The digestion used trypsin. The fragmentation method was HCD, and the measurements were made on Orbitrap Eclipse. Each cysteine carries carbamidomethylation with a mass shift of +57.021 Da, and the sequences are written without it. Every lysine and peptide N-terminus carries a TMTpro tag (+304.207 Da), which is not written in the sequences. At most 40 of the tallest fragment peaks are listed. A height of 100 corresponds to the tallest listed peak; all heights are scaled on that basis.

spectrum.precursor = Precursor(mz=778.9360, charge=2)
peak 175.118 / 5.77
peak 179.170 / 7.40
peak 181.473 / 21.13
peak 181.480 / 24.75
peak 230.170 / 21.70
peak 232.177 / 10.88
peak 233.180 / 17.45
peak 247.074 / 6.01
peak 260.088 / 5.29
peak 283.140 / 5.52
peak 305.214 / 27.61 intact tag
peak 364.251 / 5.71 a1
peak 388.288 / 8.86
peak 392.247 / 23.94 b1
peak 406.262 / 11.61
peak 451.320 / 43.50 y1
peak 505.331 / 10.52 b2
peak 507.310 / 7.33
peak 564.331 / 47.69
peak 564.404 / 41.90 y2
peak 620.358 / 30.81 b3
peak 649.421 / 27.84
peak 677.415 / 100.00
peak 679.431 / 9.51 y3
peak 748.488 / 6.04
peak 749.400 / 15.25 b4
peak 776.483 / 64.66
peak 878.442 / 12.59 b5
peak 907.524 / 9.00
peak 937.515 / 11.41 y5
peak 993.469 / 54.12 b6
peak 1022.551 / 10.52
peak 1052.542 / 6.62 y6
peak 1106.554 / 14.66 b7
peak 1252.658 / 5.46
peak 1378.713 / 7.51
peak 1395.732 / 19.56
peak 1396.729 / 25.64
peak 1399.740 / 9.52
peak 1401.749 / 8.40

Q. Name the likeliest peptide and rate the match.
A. SLDEEDLK
Confidence: high

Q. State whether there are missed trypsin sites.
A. Zero.

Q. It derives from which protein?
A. PRAME family member 19 (PRAMEF19, Q5SWL8, Homo sapiens), residues 304 to 311; it is shared, with other genes numbering 1.